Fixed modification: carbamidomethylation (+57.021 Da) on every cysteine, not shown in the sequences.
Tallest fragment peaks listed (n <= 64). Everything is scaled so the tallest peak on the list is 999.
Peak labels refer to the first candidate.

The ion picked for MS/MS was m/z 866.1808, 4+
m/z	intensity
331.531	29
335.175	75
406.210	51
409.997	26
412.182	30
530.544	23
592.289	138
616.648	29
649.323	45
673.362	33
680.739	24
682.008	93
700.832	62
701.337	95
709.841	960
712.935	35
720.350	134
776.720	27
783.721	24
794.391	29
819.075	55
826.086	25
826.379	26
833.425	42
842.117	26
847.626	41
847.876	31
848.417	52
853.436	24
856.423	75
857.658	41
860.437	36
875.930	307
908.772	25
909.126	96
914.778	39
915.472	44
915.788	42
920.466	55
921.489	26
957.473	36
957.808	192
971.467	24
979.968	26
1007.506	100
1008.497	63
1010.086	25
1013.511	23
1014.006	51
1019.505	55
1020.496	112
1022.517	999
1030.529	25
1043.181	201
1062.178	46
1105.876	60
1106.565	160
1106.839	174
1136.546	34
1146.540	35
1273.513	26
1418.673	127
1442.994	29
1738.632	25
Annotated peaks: b18(2+) (1022.517) | y13(2+) (709.841) | b15(2+) (875.930) | b28(3+) (1043.181) | y5 (592.289) | y6 (720.350) | y13 (1418.673) | y9 (1007.506) | y13-NH3(2+) (701.337) | b18(3+) (682.008) | y3 (335.175) | y16(2+) (856.423) | y13-H2O(2+) (700.832) | b30(3+) (1105.876) | b22(3+) (819.075) | y8 (920.466) | b27(3+) (1019.505) | b18-NH3(2+) (1014.006) | y4 (406.210) | b29(3+) (1062.178) | y7 (833.425) | b25(3+) (914.778) | b26(3+) (957.473) | y10 (1136.546) | internal PGQE (412.182) | b16(3+) (616.648) | b14(2+) (794.391) | b18-H2O(2+) (1013.511)
Interpretation: QNTEREAAPSRFSLYPPVPGQESSLQWAGMK
Confidence: 0.90
Mods: none
Elemental formula: C152H233N43O48S
Monoisotopic mass: 3460.6834 Da
Mass error: +3.1 ppm
Bond coverage: 14 of 30
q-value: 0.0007
Protein's organism: Mus musculus
Measured neutral mass: 3460.694 Da
Order taken from the database: Q1-L14, P17-V18, P19-Q21

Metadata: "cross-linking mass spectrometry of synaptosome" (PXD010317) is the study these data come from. The sample material stems from Mus musculus. Conditions of this sample: run type: fraction series; strain: C57BL/6; material: cerebellum; extract: synaptosome fraction; treatment: DSSO cross-linking; fraction: SCX fraction 18. Peptides were produced with trypsin as the protease. Tandem mass spectra were obtained on LTQ Orbitrap Elite by means of CID fragmentation.